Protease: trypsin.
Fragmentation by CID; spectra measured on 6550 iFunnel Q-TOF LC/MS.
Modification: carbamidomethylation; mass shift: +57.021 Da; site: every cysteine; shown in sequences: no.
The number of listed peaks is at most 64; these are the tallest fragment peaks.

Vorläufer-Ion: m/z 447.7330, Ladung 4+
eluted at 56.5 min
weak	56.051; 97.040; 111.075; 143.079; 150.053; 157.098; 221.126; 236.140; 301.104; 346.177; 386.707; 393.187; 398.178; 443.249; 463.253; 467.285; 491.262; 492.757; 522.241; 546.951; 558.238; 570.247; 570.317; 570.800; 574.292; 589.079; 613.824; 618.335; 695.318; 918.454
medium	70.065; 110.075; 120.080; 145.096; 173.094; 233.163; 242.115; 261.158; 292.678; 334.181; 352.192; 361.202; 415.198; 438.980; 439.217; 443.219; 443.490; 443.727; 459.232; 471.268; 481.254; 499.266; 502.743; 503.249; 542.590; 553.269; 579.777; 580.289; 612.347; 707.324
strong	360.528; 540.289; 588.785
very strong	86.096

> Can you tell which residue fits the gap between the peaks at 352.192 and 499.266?
Taking the difference yields 147.074, in agreement with phenylalanine (F), residue mass 147.068.

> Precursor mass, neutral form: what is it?
1786.903 Da, from (m/z − 1.00728) × 4.

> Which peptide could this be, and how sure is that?
- IHTFIATSPIHMEYK, 99%

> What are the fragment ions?
- 86.096: imm(L/I)
- 588.785: y10²⁺
- 499.266: b4
- 459.232: y7²⁺
- 553.269: y9²⁺
- 503.249: y8²⁺+i
- 233.163: internal-FI-CO
- 502.743: y8²⁺
- 70.065: imm(P)
- 612.347: b5
- 261.158: internal-FI
- 352.192: b3
- 120.080: imm(F)
- 481.254: b4-H2O
- 579.777: y10-H2O²⁺
- 707.324: y5
- 439.217: y3
- 471.268: a4
- 334.181: b3-H2O

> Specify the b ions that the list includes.
b3, b4 and b5.

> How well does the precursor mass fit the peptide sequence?
Computed m/z 447.7342, giving -2.6 ppm error.

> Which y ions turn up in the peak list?
y3, y5, y7, y8, y9 and y10.

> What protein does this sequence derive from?
2-isopropylmalate synthase (L484_024708, W9R4M5, Morus notabilis), residues 194 to 208; it is shared, with other genes numbering 1.